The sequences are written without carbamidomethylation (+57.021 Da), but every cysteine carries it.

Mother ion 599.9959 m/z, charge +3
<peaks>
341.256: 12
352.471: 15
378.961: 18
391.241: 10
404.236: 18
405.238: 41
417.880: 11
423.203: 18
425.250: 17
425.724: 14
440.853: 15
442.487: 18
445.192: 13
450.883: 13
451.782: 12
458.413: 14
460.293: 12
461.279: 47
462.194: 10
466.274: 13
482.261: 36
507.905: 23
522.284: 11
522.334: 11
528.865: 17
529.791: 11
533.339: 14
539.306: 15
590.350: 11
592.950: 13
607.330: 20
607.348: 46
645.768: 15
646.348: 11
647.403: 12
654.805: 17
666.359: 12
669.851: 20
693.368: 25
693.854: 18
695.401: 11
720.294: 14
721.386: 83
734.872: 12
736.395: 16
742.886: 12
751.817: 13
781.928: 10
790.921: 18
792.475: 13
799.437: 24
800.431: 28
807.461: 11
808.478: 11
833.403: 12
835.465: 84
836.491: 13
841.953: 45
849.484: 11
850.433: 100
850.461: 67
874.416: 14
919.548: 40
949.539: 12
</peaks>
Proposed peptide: VTLVHN(+0.98)GIIENFAELK, probability 95%
Theoretical neutral mass: 1796.9673 Da; Share of listed intensity explained: 39%; Bonds covered: 8 of 15; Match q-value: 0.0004; Taxon: Caulobacter vibrioides; Order not shown by the fragments: V1-T2, H5-I8, A13-K16
Marked peaks: y5 at 607.348, y6 at 721.386, y7 at 850.433, y7²⁺ at 425.724, y8²⁺ at 482.261, y12²⁺ at 693.368, y13²⁺ at 742.886, y14²⁺ at 799.437, b8 at 835.465, b10²⁺ at 539.306, b12²⁺ at 669.851, y7-NH3 at 833.403, y9-H2O²⁺ at 529.791, y14-NH3²⁺ at 790.921, b9-NH3²⁺ at 466.274, int. HN(+0.98)GI at 423.203

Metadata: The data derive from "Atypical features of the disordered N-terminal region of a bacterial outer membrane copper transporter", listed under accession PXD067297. The biological source of the sample is Caulobacter vibrioides NA1000. Sample conditions: strain: NA1000; medium: PYE. Proteins were subjected to digestion with trypsin. Acquisition instrument: timsTOF Pro.